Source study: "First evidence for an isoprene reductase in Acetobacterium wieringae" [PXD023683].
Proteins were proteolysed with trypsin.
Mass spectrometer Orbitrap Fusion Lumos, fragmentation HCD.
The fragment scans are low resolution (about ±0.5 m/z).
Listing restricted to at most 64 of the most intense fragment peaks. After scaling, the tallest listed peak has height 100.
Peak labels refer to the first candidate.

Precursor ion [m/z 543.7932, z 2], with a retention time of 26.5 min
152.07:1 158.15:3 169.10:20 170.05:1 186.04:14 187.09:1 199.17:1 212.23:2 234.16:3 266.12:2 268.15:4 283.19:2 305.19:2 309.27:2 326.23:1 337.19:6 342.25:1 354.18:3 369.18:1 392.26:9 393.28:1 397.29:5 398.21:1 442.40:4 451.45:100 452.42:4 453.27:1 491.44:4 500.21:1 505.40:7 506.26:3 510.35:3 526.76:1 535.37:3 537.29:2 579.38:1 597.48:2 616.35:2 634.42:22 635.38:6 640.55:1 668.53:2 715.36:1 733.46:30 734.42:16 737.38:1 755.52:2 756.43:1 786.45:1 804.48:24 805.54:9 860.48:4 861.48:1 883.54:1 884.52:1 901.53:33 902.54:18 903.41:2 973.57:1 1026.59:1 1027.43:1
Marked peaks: 234.16 (y2); 305.19 (y3); 392.26 (y4); 505.40 (y5); 634.42 (y6); 733.46 (y7); 804.48 (y8); 901.53 (y9); 451.45 (y9^2+); 186.04 (b2); 283.19 (b3); 354.18 (b4); 616.35 (y6-18); 442.40 (y9-18^2+); 169.10 (b2-17); 266.12 (b3-17); 337.19 (b4-17); 158.15 (a2); 393.28 (y4 13C); 506.26 (y5 13C); 635.38 (y6 13C); 734.42 (y7 13C); 805.54 (y8 13C); 902.54 (y9 13C)
Suggested sequence: ANPAVEISASK - secure, 99%
Modified residues: none
Formula: C46H79N13O17
Error: +0.1 ppm
Intensity explained: 84%
Bonds covered: 8 of 10
Measured neutral mass: 1085.572 Da